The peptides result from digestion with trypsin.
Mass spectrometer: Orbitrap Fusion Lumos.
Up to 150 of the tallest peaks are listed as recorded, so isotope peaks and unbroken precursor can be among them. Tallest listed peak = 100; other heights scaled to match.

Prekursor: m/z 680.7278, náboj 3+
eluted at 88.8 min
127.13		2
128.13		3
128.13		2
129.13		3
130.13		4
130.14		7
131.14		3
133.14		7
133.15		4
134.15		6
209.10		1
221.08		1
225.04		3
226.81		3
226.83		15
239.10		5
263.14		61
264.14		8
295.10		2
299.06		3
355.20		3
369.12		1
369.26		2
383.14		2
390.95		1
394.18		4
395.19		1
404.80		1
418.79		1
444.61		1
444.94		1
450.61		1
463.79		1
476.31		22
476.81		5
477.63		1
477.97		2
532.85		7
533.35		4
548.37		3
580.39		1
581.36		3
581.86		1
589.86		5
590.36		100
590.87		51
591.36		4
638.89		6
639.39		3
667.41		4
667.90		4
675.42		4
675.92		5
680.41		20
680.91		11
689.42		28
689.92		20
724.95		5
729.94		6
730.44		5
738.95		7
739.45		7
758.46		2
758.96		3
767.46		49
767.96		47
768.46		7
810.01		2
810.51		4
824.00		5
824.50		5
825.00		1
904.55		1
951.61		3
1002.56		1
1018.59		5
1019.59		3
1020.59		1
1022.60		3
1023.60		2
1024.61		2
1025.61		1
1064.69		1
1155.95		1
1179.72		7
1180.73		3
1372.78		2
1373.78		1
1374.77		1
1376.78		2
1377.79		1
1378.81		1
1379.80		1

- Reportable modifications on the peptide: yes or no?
  Modified: yes (a TMTpro tag on the N-terminus and a TMTpro tag on K1).

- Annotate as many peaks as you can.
  263.14: y2
394.18: y3
369.26: b1++
418.79: b2++
951.61: b3
476.31: b3++
1064.69: b4
532.85: b4++
1179.72: b5
590.36: b5++
638.89: b6++
689.42: b7++
738.95: b8++
767.46: b9++
824.00: b10++
581.36: b5-H2O++
729.94: b8-H2O++
758.46: b9-H2O++
1020.59: parent++
355.20: internal PTVG
127.13: tag reporter
128.13: tag reporter
128.13: tag reporter
129.13: tag reporter
130.13: tag reporter
130.14: tag reporter
131.14: tag reporter
133.14: tag reporter
133.15: tag reporter
134.15: tag reporter
264.14: y2 isotope
395.19: y3 isotope
476.81: b3++ isotope
533.35: b4++ isotope
581.86: b5-H2O++ isotope
590.87: b5++ isotope
591.36: b5++ 2nd isotope
639.39: b6++ isotope
689.92: b7++ isotope
730.44: b8-H2O++ isotope
739.45: b8++ isotope
758.96: b9-H2O++ isotope
767.96: b9++ isotope
768.46: b9++ 2nd isotope
824.50: b10++ isotope
825.00: b10++ 2nd isotope
1180.73: b5 isotope

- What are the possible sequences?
  [+304.2071]-K[+304.2071]VDIDPTVGLMPF - 99%